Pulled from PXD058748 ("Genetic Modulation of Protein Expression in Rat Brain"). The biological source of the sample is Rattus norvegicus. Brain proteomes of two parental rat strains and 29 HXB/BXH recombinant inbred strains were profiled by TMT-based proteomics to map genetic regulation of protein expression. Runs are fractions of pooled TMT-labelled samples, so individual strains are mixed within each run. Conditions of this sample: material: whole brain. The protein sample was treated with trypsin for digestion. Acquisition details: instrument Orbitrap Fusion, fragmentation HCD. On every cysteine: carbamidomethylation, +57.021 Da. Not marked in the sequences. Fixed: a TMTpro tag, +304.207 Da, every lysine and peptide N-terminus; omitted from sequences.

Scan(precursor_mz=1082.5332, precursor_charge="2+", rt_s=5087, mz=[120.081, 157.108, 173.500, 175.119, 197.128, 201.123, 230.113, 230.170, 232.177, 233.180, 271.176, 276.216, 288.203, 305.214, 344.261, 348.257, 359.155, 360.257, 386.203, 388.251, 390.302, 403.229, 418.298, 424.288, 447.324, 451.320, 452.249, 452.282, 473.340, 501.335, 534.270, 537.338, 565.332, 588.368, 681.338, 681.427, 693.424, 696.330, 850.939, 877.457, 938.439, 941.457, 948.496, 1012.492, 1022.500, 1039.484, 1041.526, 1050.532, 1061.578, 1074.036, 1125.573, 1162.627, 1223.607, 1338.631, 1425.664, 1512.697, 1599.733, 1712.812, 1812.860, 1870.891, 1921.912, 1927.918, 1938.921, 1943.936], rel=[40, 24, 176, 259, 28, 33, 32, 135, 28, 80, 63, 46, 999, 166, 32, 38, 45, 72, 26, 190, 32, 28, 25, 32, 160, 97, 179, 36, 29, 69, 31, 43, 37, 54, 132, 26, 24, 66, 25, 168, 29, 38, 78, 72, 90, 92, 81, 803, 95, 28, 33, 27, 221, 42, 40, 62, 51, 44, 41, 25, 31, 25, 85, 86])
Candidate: M(ox)ISSSDAITQEFMDLR
ID confidence: 99%
Formula: C85[13C]7H151N21[15N]2O32S2
Calculated monoisotopic mass: 2163.0512 Da
Explained intensity: 70%
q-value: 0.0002
Source protein: Microtubule-actin cross-linking factor 1 (Macf1, D3ZHV2)
Matched peaks: 175.119 y(1), 288.203 y(2), 403.229 y(3), 534.270 y(4), 681.338 y(5), 938.439 y(7), 1039.484 y(8), 1223.607 y(10), 1338.631 y(11), 1425.664 y(12), 1512.697 y(13), 1599.733 y(14), 1712.812 y(15), 452.249 b(1), 565.332 b(2), 941.457 b(6), 1012.492 b(7), 1125.573 b(8), 157.108 y(1)-H2O, 271.176 y(2)-NH3, 386.203 y(3)-NH3, 501.335 b(2)-CH4SO, 588.368 b(3)-CH4SO, 877.457 b(6)-CH4SO, 948.496 b(7)-CH4SO, 1061.578 b(8)-CH4SO, 1162.627 b(9)-CH4SO, 1812.860 b(14)-CH4SO, 537.338 a(2), 1050.532 precursor-CH4SO^2, 201.123 int(IS), 230.113 int(TQ), 359.155 int(TQE), 120.081 immonium F, 305.214 cleaved tag